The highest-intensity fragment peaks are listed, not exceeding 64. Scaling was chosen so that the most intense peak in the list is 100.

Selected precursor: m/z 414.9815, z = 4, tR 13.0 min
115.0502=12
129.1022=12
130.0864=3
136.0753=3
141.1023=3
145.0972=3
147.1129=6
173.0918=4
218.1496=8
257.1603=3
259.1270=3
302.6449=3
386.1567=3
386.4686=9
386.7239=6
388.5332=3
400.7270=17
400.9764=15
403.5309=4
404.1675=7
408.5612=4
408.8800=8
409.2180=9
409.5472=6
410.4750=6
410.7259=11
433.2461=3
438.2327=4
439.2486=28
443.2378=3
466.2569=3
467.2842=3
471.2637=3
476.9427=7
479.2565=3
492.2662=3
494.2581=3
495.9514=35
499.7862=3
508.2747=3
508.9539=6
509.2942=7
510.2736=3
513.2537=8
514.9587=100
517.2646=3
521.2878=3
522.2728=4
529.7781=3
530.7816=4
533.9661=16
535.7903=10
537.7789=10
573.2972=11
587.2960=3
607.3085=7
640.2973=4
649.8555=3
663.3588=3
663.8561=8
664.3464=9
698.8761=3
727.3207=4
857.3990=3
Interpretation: GGGGLPRPGRQAPTHAK
Assignment confidence: high
Other possibilities: n/a
Modified residues: none; Theoretical neutral mass: 1655.8968 Da; Precursor error: +0.0 ppm; Share of listed intensity explained: 58%; Bonds covered: 7 of 16; Precursor neutral mass: 1655.897 Da
Peaks accounted for:
115.0502,b2
129.1022,y1-H2O
130.0864,y1-NH3
147.1129,y1
218.1496,y2
386.4686,y15++++
400.7270,y16++++
400.9764,y16++++ M+1
410.4750,p-H2O++++
410.7259,p-NH3++++
439.2486,y12+++
467.2842,internal RPGR
476.9427,y13+++
495.9514,y14+++
514.9587,y15+++
533.9661,y16+++
649.8555,y12-NH3++

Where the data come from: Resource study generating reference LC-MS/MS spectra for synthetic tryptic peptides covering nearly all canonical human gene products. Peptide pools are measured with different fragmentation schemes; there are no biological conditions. Conditions of this sample: run type: standard. Which fragmentation method? HCD. Material: synthetic peptides.